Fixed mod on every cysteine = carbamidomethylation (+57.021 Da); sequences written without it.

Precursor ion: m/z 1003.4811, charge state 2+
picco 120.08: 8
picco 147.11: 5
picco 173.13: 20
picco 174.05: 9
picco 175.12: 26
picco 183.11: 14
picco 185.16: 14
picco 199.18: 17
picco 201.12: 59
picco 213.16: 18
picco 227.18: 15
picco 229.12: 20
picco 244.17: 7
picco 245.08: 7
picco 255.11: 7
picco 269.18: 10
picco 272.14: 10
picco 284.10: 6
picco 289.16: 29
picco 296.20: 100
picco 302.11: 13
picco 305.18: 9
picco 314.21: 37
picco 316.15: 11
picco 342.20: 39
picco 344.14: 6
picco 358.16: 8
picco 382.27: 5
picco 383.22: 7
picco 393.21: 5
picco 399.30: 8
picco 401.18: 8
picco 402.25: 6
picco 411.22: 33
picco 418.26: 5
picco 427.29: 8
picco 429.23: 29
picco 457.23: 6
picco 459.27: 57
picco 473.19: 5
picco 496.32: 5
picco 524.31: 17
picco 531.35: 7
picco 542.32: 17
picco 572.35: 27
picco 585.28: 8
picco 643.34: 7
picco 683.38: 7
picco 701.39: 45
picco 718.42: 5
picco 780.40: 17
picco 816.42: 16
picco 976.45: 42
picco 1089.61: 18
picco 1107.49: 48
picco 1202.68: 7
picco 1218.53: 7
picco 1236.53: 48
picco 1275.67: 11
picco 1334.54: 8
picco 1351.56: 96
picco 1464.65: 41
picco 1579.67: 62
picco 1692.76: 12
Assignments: 175.12 y1 +R, 289.16 y2 +N, 402.25 y3 +I, 459.27 y4 +G, 572.35 y5 +I, 701.39 y6 +E, 816.42 y7 +D, 976.45 y8 +C, 1107.49 y9 +M, 1236.53 y10 +E, 1351.56 y11 +D, 1464.65 y12 +I, 1579.67 y13 +D, 1692.76 y14 +L, 201.12 b2 +LS, 314.21 b3 +L, 427.29 b4 +L, 542.32 b5 +D, 272.14 y2-NH3, 683.38 y6-H2O, 1218.53 y10-H2O, 1334.54 y11-NH3, 183.11 b2-H2O, 296.20 b3-H2O, 524.31 b5-H2O, 173.13 a2, 399.30 a4, 199.18 int. LL-CO, 227.18 int. LL, 229.12 int. LD, 245.08 int. DE, 342.20 int. LLD, 344.14 int. DID, 358.16 int. IDE, 429.23 int. SLLD, 457.23 int. LDID, 473.19 int. DIDE
Sequence: LSLLDIDEMCDEIGINR
Confidence: almost certain
Modified residues: only the fixed ones; Calculated mass: 2004.9496 Da; Bonds covered: 15 of 16; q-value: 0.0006; Neutral mass: 2004.948 Da; Residues whose order the peaks leave open: L1-S2

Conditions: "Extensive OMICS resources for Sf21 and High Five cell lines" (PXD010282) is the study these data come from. Organisms in this study: Spodoptera frugiperda and Trichoplusia ni. The sample: strain: Sf21; material: cells; extract: tryptic peptides, high pH reversed-phase prefractionated; method: MaxQuant Andromeda peak list, HCD FTMS. Protease for the digest: trypsin. The peak lists were processed by MaxQuant, which moves fragments of known charge to their 1+ m/z.